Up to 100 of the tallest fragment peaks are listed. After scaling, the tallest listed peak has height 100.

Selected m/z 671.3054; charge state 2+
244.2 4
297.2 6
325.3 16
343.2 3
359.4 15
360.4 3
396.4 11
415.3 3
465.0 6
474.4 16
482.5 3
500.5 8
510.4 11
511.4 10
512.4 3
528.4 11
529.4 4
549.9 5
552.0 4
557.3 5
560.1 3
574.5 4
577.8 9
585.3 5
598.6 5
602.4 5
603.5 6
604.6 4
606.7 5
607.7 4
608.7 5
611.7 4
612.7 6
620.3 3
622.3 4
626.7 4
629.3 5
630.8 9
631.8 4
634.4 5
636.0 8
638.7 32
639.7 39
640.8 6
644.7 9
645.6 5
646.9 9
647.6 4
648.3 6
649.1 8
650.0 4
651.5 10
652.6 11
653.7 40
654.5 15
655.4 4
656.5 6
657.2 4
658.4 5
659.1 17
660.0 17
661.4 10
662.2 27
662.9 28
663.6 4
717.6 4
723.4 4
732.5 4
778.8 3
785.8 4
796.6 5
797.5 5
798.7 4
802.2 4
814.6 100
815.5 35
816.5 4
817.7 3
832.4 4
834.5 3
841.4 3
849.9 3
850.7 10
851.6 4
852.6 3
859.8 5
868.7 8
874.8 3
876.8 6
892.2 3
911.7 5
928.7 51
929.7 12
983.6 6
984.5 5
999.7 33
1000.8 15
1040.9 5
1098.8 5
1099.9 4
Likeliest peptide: ENVANPNEDPSR, probability 0.99
Modified residues: none
Elemental formula: C53H84N18O23
Calculated mass: 1340.5957 Da
Precursor mass error: +0.4 ppm
Explained intensity: 37%
Cleavages seen: 7 of 11
Source protein: Ubiquitin carboxyl-terminal hydrolase (SELMODRAFT_86216, D8R6K7)
Order taken from the database: E1-V3, P10-R12
Ion assignments:
325.3	b3-H2O
359.4	y3
360.4	y3 13C
396.4	b4-H2O
474.4	y4
510.4	b5-H2O
528.4	b5
529.4	b5 13C
603.5	y5
717.6	y6
796.6	y7-H2O
814.6	y7
815.5	y7 13C
928.7	y8
929.7	y8 13C
983.6	b9
999.7	y9
1000.8	y9 13C

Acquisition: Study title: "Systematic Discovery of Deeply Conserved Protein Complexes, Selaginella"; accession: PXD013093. The sample analysed here came from Selaginella moellendorffii. Recorded for this sample: run type: fraction series; material: green tissue; extract: native protein extract, size exclusion chromatography; fraction: SEC fraction 20. Digestion enzyme: trypsin. For these measurements the instrument was Orbitrap Fusion Lumos. Fragment masses are of low resolution, good to about 0.5 m/z.